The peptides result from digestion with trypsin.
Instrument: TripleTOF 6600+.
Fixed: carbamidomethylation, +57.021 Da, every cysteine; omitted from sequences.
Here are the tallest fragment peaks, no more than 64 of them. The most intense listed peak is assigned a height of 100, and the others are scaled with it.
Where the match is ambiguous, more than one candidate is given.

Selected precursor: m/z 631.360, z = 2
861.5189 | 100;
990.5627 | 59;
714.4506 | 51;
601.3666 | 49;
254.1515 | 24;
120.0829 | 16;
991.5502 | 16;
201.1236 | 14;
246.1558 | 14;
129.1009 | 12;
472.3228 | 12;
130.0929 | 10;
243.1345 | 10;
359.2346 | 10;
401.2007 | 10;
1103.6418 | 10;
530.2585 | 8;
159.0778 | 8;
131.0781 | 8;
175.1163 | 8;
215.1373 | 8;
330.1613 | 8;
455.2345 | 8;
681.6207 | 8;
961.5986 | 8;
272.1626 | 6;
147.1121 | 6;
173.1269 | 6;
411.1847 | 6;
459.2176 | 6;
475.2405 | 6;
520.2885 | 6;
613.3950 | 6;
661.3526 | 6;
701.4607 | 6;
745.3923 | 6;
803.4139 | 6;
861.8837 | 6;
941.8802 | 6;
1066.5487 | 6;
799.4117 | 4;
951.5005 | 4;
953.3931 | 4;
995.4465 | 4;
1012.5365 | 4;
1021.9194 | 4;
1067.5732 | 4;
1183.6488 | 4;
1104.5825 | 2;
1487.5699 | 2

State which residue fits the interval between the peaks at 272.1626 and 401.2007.
The gap comes to 129.0381. The residue that fits is glutamate (E), residue mass 129.0426.

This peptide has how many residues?
Length: 11 residues.

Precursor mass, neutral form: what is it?
With 1.00728 as the proton mass, (m/z − 1.00728) × 2 = 1260.705 Da.

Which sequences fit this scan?
1. ASIEFIELLAR: 0.99

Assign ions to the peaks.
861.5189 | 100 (y7);
990.5627 | 59 (y8);
714.4506 | 51 (y6);
601.3666 | 49 (y5);
254.1515 | 24 (b3-H2O);
120.0829 | 16 (immonium F);
991.5502 | 16 (?);
201.1236 | 14 (int. SI);
246.1558 | 14 (y2);
129.1009 | 12 (?);
472.3228 | 12 (y4);
130.0929 | 10 (?);
243.1345 | 10 (int. IE);
359.2346 | 10 (y3);
401.2007 | 10 (b4);
1103.6418 | 10 (y9);
530.2585 | 8 (b5-H2O);
159.0778 | 8 (b2);
131.0781 | 8 (?);
175.1163 | 8 (y1);
215.1373 | 8 (int. IE-CO);
330.1613 | 8 (?);
455.2345 | 8 (?);
681.6207 | 8 (?);
961.5986 | 8 (?);
272.1626 | 6 (b3);
147.1121 | 6 (?);
173.1269 | 6 (int. SI-CO);
411.1847 | 6 (?);
459.2176 | 6 (?);
475.2405 | 6 (?);
520.2885 | 6 (?);
613.3950 | 6 (?);
661.3526 | 6 (b6);
701.4607 | 6 (?);
745.3923 | 6 (?);
803.4139 | 6 (?);
861.8837 | 6 (?);
941.8802 | 6 (?);
1066.5487 | 6 (?);
799.4117 | 4 (?);
951.5005 | 4 (?);
953.3931 | 4 (?);
995.4465 | 4 (?);
1012.5365 | 4 (?);
1021.9194 | 4 (?);
1067.5732 | 4 (?);
1183.6488 | 4 (?);
1104.5825 | 2 (?);
1487.5699 | 2 (?)

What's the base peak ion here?
Peak at m/z 861.5189, assigned y7: the last 7 residues (FIELLAR), charge 1+.

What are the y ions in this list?
y1, y2, y3, y4, y5, y6, y7, y8 and y9.